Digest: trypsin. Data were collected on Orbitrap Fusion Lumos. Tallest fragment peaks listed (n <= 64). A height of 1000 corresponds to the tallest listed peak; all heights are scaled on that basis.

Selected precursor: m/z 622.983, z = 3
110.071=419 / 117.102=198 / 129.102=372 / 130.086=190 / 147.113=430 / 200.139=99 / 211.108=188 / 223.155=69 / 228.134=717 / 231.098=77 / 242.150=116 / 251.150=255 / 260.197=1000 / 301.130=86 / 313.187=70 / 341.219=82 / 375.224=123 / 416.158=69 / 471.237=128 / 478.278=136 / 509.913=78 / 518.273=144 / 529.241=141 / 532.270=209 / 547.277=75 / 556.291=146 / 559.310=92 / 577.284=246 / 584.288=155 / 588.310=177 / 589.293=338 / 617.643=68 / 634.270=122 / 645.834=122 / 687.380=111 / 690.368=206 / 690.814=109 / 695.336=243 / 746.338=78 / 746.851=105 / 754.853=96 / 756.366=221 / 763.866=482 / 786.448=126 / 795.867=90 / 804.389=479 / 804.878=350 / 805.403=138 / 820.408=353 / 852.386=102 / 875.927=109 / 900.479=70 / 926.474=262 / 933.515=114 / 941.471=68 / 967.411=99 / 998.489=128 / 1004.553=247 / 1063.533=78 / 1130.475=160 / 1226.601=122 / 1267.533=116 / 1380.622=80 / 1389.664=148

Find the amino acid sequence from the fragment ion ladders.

Precursor record: m/z 622.983 | charge 3+ | neutral mass 1865.927 Da.

y series, read from the C-terminus, starting from water plus a proton (19.018):
y1 147.113: +128.095 = K
y2 260.197: +113.084 = L/I
y3 375.224: +115.027 = D
y5 577.284: +202.060 = a gap that fits A + M, or D + S (order open)
y6 690.368: +113.084 = L/I
y8 941.471: +251.103 = a gap that fits H + N (order open)
y9 998.489: +57.018 = G
y11 1226.601: +228.112 = a gap that fits D + L/I, or E + V, or M + P (order open)
y12 1389.664: +163.063 = Y
Remaining mass between the last y ion and MH+: 477.27 = an open gap

The b-ion series, read from the N-terminus, with a start of 1.007 (one proton):
b2 228.134: +227.127 = a gap that fits A + R, or L/I + N, or Q + V (order open)
b3 341.219: +113.085 = L/I
b4 478.278: +137.059 = H
b6 756.366: +278.088 = a gap that fits D + Y, or M + M(+15.99) (order open)
b8 926.474: +170.108 = a gap that fits A + V, or G + L/I (order open)
b9 1063.533: +137.059 = H

b 756.366 plus y 1226.601 differs from the neutral mass plus two protons by 115.03 = D
b 756.366 plus y 998.489 differs from the neutral mass plus two protons by 113.09 = L/I
b 1063.533 plus y 690.368 differs from the neutral mass plus two protons by 114.04 = N

Partial sequence: [227.127 Da]LHYDLGHNL[202.060 Da]DLK. L is written for L/I.

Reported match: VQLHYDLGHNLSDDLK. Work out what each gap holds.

- VQ: calculated 227.127, observed 227.127
- SD: calculated 202.059, observed 202.060
Total: 1865.927 Da calculated, 1865.927 Da from the precursor.

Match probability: 0.99
Labelled peaks: y1 at 147.113 | y2 at 260.197 | y3 at 375.224 | y5 at 577.284 | y6 at 690.368 | y8 at 941.471 | y8++ at 471.237 | y9 at 998.489 | y10++ at 556.291 | y11 at 1226.601 | y12 at 1389.664 | y12++ at 695.336 | y13++ at 763.866 | y14++ at 820.408 | y14+++ at 547.277 | b2 at 228.134 | b3 at 341.219 | b4 at 478.278 | b6 at 756.366 | b8 at 926.474 | b9 at 1063.533 | b9++ at 532.270 | b10++ at 589.293 | b11++ at 645.834 | y1-H2O at 129.102 | y1-NH3 at 130.086 | y13-H2O++ at 754.853 | y15-NH3++ at 875.927 | b2-NH3 at 211.108 | b14-NH3++ at 795.867 | a2 at 200.139 | int. LH-CO at 223.155 | int. QL at 242.150 | int. LH at 251.150 | int. HY at 301.130 | int. HYD at 416.158 | int. LHYD at 529.241 | immonium H at 110.071